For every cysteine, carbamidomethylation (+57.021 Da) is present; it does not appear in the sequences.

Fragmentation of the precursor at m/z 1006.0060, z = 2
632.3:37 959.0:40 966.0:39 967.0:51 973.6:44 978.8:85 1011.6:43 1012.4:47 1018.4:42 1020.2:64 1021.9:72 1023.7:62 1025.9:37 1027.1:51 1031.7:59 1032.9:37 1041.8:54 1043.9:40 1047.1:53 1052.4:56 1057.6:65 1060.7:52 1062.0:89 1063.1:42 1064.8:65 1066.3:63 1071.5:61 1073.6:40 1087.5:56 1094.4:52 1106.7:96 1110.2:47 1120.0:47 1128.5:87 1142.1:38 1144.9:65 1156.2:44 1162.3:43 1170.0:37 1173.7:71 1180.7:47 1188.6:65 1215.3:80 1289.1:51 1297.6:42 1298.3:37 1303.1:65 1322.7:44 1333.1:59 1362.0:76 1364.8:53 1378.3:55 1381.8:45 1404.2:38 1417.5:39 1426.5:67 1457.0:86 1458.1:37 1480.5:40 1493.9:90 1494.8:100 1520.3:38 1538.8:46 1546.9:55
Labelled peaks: 632.3 is y5, 1297.6 is y10, 1493.9 is y12 +PV, 1494.8 is y12 isotope
Candidate: TSSLEPVFEEFISQLQ[+0.9840]R (0.15); TSSLEPVFEEFISQ[+0.9840]LQR (0.15)

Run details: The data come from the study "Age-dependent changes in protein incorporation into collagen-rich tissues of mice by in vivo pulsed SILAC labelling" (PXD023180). Sample: Mus musculus. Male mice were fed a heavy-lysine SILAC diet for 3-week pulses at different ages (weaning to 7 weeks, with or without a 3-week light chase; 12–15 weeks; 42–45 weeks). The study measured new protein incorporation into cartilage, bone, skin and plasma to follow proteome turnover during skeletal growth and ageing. Experimental condition: treatment: pulsed SILAC heavy lysine diet. The protease used was trypsin. Fragmentation type: CID. Expect fragment mass errors of up to 0.5 m/z.